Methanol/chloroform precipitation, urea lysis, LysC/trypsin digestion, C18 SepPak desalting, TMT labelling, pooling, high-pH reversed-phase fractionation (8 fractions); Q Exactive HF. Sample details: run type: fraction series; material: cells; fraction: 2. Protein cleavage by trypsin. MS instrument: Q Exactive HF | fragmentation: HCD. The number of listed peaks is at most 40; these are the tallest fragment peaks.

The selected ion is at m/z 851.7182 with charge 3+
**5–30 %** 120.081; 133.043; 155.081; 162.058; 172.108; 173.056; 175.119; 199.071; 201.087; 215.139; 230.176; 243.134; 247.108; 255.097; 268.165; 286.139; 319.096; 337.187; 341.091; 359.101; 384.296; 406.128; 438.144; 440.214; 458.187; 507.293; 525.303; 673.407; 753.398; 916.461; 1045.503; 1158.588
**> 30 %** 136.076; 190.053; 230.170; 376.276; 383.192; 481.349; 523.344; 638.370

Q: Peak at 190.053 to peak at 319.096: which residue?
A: The observed gap, 129.043, agrees with the residue mass of glutamate (E), 129.043.

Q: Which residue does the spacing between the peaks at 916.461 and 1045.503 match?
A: Spacing 129.042 -> glutamate (E), residue mass 129.043.

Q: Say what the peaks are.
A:
y(1)	376.276
y(2)	523.344
y(3)	638.370
y(4)	753.398
y(5)	916.461
y(6)	1045.503
y(7)	1158.588
b(1)	190.053
b(2)	319.096
b(3)	406.128
b(2)-CH4SO	255.097
a(1)	162.058
int PG	155.081
int DG	173.056
int IE-CO	215.139
int IE	243.134
int PGL	268.165
int GLD	286.139
int PGLD	383.192
int C[Carbamidomethyl]YN	438.144
int PGLDG	440.214
imm(F)	120.081
imm(C(cam))	133.043
imm(Y)	136.076
intact tag	230.170

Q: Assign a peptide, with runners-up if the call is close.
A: [Acetyl]-M[Oxidation]ESC[Carbamidomethyl]YNPGLDGIIEYDDFK[TMT6plex]
Confidence: secure, 99%